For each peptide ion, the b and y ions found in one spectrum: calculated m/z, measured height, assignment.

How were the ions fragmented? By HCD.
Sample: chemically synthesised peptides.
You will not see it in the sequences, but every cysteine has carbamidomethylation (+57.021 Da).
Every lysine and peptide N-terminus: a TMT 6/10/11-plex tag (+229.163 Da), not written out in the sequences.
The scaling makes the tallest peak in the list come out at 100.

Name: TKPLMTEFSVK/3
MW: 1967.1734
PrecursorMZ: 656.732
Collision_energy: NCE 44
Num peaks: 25
331.2179 25 b1
344.7415 41 b2++
376.2757 100 y1
393.2679 9 b3++
449.8099 79 b4++
475.3441 40 y2
515.3302 48 b5++
562.3762 69 y3
565.8540 31 b6++
630.3753 56 b7++
688.4758 22 b2
703.9095 14 b8++
709.4446 48 y4
747.4255 7 b9++
785.5286 3 b3
819.4886 5 y10++
838.4872 16 y5
898.6126 10 b4
939.5349 21 y6
1029.6531 7 b5
1070.5753 11 y7
1130.7008 3 b6
1183.6594 3 y8
1259.7434 7 b7
1280.7122 21 y9

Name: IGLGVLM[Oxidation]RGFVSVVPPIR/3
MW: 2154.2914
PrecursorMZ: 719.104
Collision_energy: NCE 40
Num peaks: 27
175.1190 100 y1
241.6579 6 y4++
288.2030 3 y2
343.2543 33 b1
385.2558 11 y3
400.2757 20 b2
482.3085 78 y4
513.3598 20 b3
543.3387 3 b8++
570.3813 48 b4
581.3770 21 y5
613.8720 15 y11++
645.3837 3 b10++
669.4497 60 b5
680.4454 15 y6
694.9179 3 b11++
738.4339 18 b12++
767.4774 53 y7
782.5338 33 b6
787.9681 13 b13++
837.5023 9 b14++
866.5458 30 y8
907.0295 2 y17++
929.5692 2 b7
1013.6143 12 y9
1070.6357 49 y10
1226.7368 2 y11

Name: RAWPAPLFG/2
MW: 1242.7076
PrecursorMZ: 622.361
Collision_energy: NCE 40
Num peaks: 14
223.1077 25 y2
370.7239 37 b4++
386.2713 9 b1
406.2425 74 b5++
433.2445 11 y4
454.7688 100 b6++
457.3084 11 b2
511.3109 34 b7++
584.8451 5 b8++
643.3878 15 b3
740.4405 8 b4
811.4776 48 b5
908.5304 4 b6
1021.6144 11 b7

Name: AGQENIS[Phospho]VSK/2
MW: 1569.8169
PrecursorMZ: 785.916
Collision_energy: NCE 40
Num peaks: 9
301.2073 71 b1
358.2288 52 b2
376.2757 100 y1
463.3078 89 y2
486.2874 61 b3
562.3762 33 y3
615.3300 74 b4
729.3729 91 y4
842.4570 25 y5

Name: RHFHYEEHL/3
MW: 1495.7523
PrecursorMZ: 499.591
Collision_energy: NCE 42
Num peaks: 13
132.1019 6 y1
193.6393 3 b1++
269.1608 24 y2
335.7030 4 b3++
386.2713 17 b1
398.2034 3 y3
404.2324 100 b4++
485.7641 32 b5++
523.3303 10 b2
550.2854 80 b6++
614.8067 25 b7++
670.3986 7 b3
807.4576 11 b4

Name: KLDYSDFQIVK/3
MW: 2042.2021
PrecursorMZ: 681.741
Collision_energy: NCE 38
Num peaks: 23
294.2177 8 b1++
294.7177 2 y3++
350.7597 4 b2++
376.2757 56 y1
408.2732 100 b3++
475.3441 56 y2
489.8049 6 b4++
533.3209 6 b5++
587.4281 5 b1
588.4282 27 y3
590.8344 79 b6++
664.3685 14 b7++
716.4868 8 y4
728.3978 25 b8++
728.8979 18 y10++
784.9399 3 b9++
815.5391 5 b3
863.5552 7 y5
978.5822 3 y6
1065.6141 3 y7
1180.6614 6 b6
1228.6775 3 y8
1327.7299 2 b7

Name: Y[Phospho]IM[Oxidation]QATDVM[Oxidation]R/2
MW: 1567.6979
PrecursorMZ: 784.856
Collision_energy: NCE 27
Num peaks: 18
175.1190 27 y1
322.1544 8 y2
421.2228 100 y3
473.1999 19 b1
536.2497 11 y4
586.2839 12 b2
637.2974 12 y5
708.3345 13 y6
733.3193 12 b3
836.3931 7 y7
861.3779 8 b4
932.4150 9 b5
983.4285 3 y8
1033.4626 5 b6
1096.5126 3 y9
1148.4896 47 b7
1247.5581 9 b8
1394.5935 4 b9

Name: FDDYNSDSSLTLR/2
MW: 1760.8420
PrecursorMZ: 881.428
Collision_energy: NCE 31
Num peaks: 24
175.1190 46 y1
288.2030 8 y2
377.2386 19 b1
389.2507 7 y3
492.2656 50 b2
502.3347 4 y4
589.3668 5 y5
607.2925 95 b3
676.3988 100 y6
770.3558 15 b4
791.4258 7 y7
878.4578 10 y8
884.3987 17 b5
971.4308 6 b6
992.5007 11 y9
1086.4578 57 b7
1155.5641 68 y10
1173.4897 8 b8
1260.5219 18 b9
1270.5909 39 y11
1373.6058 9 b10
1385.6179 22 y12
1474.6536 9 b11
1587.7375 12 b12